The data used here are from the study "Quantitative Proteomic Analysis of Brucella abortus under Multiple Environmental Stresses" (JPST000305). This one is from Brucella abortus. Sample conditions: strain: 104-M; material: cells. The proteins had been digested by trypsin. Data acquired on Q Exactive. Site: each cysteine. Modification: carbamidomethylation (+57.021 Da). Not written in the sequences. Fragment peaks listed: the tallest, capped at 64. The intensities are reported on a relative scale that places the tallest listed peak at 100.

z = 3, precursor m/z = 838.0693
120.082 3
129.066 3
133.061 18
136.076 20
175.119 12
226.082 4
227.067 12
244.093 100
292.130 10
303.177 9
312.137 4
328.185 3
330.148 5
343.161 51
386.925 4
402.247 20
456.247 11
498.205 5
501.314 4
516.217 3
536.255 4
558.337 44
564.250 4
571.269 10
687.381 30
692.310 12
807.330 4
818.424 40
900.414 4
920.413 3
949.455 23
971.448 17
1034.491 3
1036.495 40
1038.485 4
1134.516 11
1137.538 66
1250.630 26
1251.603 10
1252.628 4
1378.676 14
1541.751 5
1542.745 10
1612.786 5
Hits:
1. DQVLDPMTAYQITSMMEGVVQR (prob. 99%)
Modifications: none
Precursor mass error: +2.1 ppm
Bonds covered: 18 of 21
Organism: Brucella abortus
Ion assignments: 175.119 y1; 303.177 y2; 402.247 y3; 501.314 y4; 558.337 y5; 687.381 y6; 818.424 y7; 949.455 y8; 1036.495 y9; 1137.538 y10; 1250.630 y11; 1378.676 y12; 1541.751 y13; 1612.786 y14; 244.093 b2; 343.161 b3; 456.247 b4; 571.269 b5; 900.414 b8; 971.448 b9; 1134.516 b10; 226.082 b2-H2O; 227.067 b2-NH3; 292.130 internal YQ; 312.137 internal PMT-H2O; 328.185 internal VLD; 330.148 internal PMT; 564.250 internal PMTAY; 692.310 internal PMTAYQ; 136.076 Imm-Y; 1542.745 y13+i